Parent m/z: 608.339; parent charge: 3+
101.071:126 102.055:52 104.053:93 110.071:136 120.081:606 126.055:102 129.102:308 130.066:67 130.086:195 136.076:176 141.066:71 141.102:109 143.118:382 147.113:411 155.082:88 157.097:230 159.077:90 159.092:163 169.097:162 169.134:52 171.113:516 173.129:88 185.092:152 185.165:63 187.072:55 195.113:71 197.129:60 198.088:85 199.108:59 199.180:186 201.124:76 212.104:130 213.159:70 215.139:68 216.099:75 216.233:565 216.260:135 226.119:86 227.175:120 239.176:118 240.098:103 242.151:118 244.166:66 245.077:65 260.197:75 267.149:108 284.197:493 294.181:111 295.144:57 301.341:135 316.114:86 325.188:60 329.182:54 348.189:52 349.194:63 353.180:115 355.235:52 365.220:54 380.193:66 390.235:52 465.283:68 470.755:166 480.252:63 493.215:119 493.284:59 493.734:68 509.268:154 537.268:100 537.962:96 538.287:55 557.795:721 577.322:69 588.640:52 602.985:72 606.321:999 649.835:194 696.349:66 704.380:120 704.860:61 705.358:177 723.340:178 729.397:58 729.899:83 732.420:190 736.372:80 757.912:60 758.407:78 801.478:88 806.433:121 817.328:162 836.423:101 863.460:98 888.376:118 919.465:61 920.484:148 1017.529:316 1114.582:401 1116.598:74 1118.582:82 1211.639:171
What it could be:
- AVLLQSPPPCISQWRK (confidence 99%)
Modifications: none
Molecular formula: C83H135N23O21S
Intensity explained: 42%
Bonds covered: 9 of 15
Protein's organism: Mus musculus
Observed mass: 1821.995 Da
Order not fixed by the main ion series: A1-V2, L4-Q5, C10-I11, S12-R15
Peaks accounted for: 147.11 y1, 704.38 y5, 920.48 y7, 1017.53 y8, 509.27 y8++, 1114.58 y9, 557.80 y9++, 1211.64 y10, 606.32 y10++, 649.84 y11++, 171.11 b2, 284.20 b3, 129.10 y1-H2O, 130.09 y1-NH3, 704.86 y12-H2O++, 705.36 y12-NH3++, 143.12 a2, 329.18 internal LQS, 355.24 internal LLQ, 101.07 immonium Q, 159.09 immonium W

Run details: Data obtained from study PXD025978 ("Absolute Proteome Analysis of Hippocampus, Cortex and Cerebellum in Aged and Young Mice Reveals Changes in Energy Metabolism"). The material is from Mus musculus. Sample conditions: strain: C57BL/10J; extract: SDS lysate, MED FASP LysC and trypsin digest. Proteolytic enzyme: trypsin. Instrument: Q Exactive HF (fragmentation by HCD).